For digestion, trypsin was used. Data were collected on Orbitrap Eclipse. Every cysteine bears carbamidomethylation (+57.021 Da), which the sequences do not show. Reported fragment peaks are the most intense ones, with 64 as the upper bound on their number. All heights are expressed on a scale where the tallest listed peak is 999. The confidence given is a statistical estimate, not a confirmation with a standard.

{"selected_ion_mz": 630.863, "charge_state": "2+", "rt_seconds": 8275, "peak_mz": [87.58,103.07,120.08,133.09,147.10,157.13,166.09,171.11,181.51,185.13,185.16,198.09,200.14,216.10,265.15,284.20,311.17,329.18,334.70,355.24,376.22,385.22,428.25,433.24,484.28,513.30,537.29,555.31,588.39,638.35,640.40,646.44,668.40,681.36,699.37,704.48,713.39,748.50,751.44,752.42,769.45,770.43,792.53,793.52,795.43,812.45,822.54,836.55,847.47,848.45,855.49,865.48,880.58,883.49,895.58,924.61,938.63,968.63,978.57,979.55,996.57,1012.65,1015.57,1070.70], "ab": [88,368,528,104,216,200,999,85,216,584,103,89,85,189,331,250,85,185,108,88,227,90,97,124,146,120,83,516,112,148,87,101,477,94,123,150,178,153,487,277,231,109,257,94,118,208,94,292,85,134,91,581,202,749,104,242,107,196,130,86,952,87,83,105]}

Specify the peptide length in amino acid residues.
12 residues long.

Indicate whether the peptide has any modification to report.
No, there is none to report.

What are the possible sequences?
LAVAEALTNLVF (secure, 99%)

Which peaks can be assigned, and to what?
immonium F at 120.08, a2 at 157.13, y1 at 166.09, int(AV) at 171.11, b2 at 185.13, int(TN-H2O) at 198.09, int(TN) at 216.10, y2 at 265.15, b3 at 284.20, int(LTN-H2O) at 311.17, int(LTN) at 329.18, b4 at 355.24, int(TNLV) at 428.25, b5 at 484.28, b6 at 555.31, a7 at 640.40, b7 at 668.40, b8-H2O at 751.44, b8 at 769.45, a9 at 855.49, b9-H2O at 865.48, b9 at 883.49, b10-H2O at 978.57, b10-NH3 at 979.55, b10 at 996.57

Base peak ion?
That peak, m/z 166.09, is y1: the last residue (F), charge 1+.

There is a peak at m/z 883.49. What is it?
m/z: 883.49 | Ion: b9 | Description: the first 9 residues (LAVAEALTN), charge 1+

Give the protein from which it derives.
Phosphoribosylformylglycinamidine synthase (PFAS, O15067), residues 742 to 753.